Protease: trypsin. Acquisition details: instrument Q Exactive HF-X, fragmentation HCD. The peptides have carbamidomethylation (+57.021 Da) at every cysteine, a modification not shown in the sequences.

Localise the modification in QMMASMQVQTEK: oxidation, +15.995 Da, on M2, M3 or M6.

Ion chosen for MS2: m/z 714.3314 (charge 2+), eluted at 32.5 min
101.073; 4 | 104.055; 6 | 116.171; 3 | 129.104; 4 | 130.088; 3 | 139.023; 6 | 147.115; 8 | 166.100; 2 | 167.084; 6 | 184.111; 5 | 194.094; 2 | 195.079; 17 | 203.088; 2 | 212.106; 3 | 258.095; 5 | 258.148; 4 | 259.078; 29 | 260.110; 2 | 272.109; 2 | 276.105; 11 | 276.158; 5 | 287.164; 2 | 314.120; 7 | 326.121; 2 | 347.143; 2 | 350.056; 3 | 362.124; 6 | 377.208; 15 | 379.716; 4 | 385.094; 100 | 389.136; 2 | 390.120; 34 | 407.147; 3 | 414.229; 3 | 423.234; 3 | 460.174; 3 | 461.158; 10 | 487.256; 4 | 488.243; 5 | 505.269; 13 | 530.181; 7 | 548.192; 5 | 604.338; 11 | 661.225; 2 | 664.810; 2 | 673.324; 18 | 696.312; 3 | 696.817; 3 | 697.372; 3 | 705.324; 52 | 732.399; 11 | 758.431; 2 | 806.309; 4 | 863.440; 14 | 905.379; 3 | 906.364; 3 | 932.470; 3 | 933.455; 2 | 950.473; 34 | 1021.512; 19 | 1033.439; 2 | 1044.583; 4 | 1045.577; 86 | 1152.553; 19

Modification site M2, peptide QM[+15.9949]MASMQVQTEK. The ion evidence from b2 at 276.105 and y10 at 1152.553 matches a modified M2 and not a modification on M3. Localization to M2 is in line with y8 at 950.473, y9 at 1021.512 and y10 at 1152.553; localization to M6 is not.

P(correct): 99%
Fragment annotation:
101.07: a1
104.06: Imm-M
129.10: y1-H2O
130.09: y1-NH3
147.12: y1
203.09: int. MA
212.11: b2-CH4SO
258.10: b2-H2O
258.15: y2-H2O
259.08: b2-NH3
260.11: int. MQ
276.11: b2
276.16: y2
347.14: int. SMQ
377.21: y3
389.14: b3-H2O
390.12: b3-NH3
407.15: b3
460.17: b4-H2O
461.16: b4-NH3
487.26: y4-H2O
488.24: y4-NH3
505.27: y4
548.19: b5-NH3
604.34: y5
705.32: prec-H2O++
732.40: y6
806.31: b7-H2O
863.44: y7
905.38: b8-H2O
906.36: b8-NH3
932.47: y8-H2O
933.46: y8-NH3
950.47: y8
1021.51: y9
1033.44: b9-H2O
1152.55: y10